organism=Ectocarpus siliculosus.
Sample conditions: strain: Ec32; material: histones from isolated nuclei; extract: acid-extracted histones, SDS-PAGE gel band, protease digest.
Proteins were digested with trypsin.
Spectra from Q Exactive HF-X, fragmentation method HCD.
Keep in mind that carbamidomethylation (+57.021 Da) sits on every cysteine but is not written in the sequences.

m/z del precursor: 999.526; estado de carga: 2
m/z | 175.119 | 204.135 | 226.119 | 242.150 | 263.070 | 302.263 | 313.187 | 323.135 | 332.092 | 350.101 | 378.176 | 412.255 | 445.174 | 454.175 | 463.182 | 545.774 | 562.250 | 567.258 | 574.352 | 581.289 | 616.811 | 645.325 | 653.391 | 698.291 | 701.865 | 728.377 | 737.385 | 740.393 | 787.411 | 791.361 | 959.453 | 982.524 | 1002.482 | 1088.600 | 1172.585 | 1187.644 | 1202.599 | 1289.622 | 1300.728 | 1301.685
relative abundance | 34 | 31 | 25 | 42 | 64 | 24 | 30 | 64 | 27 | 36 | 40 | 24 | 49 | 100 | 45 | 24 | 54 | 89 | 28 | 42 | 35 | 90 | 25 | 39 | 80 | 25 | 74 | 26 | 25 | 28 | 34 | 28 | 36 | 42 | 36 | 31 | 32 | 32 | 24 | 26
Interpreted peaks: 204.135 -> y(2) +GK, 574.352 -> y(6), 1088.600 -> y(11), 1187.644 -> y(12) +V, 1300.728 -> y(13) +L, 323.135 -> b(4), 454.175 -> b(5) +M, 567.258 -> b(6) +L, 698.291 -> b(7) +M
Possible identities:
#1 (-17.03)-QPGGMLMLVDNSVVGSIIGK (90%)
Monoisotopic mass: 1997.0326 Da
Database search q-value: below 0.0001
Source protein: K Homology domain-containing protein (Esi_0037_0044, D8LLL1)
Organism: Ectocarpus siliculosus
Precursor neutral mass: 1997.037 Da
Order taken from the database: Q1-G4, D10-V14, G15-I18, G19-K20